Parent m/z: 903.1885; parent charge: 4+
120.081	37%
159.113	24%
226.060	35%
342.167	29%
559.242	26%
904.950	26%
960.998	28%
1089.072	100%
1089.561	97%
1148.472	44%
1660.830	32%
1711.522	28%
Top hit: DKDAEPSEFEVSVGQALFDLENTNQELKSELK
How sure: 0.60
Observed mass: 3608.725 Da
Peak assignments: 1660.83 [y14], 961.00 [y16²⁺], 1089.07 [y19²⁺], 559.24 [b5], 1148.47 [b10], 120.08 [imm. F]

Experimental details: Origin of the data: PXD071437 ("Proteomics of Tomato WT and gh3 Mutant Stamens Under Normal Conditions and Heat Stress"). organism=Solanum lycopersicum. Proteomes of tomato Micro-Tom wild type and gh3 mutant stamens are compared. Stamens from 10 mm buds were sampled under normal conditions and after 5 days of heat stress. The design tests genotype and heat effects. Stamens ground, lysed in SDT buffer, FASP tryptic digestion, nano-UPLC coupled to Q Exactive Plus orbitrap mass spectrometer. Conditions of this sample: strain: Micro-Tom; material: stamens from 10 mm floral buds. Protein cleavage by trypsin.